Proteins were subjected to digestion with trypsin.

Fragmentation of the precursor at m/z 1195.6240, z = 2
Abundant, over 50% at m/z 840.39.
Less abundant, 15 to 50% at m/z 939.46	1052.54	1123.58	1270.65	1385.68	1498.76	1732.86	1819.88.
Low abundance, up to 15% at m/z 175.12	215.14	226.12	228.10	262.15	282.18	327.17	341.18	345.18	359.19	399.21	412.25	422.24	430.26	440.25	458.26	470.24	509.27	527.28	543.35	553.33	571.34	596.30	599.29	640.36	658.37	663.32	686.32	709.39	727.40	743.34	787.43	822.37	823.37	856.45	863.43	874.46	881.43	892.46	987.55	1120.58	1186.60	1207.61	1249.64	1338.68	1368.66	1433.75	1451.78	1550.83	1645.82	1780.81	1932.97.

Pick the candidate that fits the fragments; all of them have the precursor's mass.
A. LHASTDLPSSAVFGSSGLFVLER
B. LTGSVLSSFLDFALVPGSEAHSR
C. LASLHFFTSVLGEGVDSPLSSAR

Chosen: B (LTGSVLSSFLDFALVPGSEAHSR).

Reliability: very strong
Identified fragments: [(175.12, "y1"), (215.14, "b2"), (262.15, "y2"), (341.18, "b4-H2O"), (345.18, "internal TGSV"), (359.19, "b4"), (399.21, "y3"), (430.26, "a5"), (440.25, "b5-H2O"), (458.26, "b5"), (470.24, "y4"), (543.35, "a6"), (553.33, "b6-H2O"), (571.34, "b6"), (599.29, "y5"), (640.36, "b7-H2O"), (658.37, "b7"), (686.32, "y6"), (727.40, "b8-H2O"), (743.34, "y7"), (823.37, "y8-NH3"), (840.39, "y8"), (874.46, "b9-H2O"), (939.46, "y9"), (987.55, "b10-H2O"), (1052.54, "y10"), (1120.58, "b11"), (1123.58, "y11"), (1186.60, "p-H2O++"), (1249.64, "b12-H2O"), (1270.65, "y12"), (1338.68, "b13"), (1385.68, "y13"), (1433.75, "b14-H2O"), (1451.78, "b14"), (1498.76, "y14"), (1550.83, "b15"), (1645.82, "y15"), (1732.86, "y16"), (1819.88, "y17"), (1932.97, "y18")]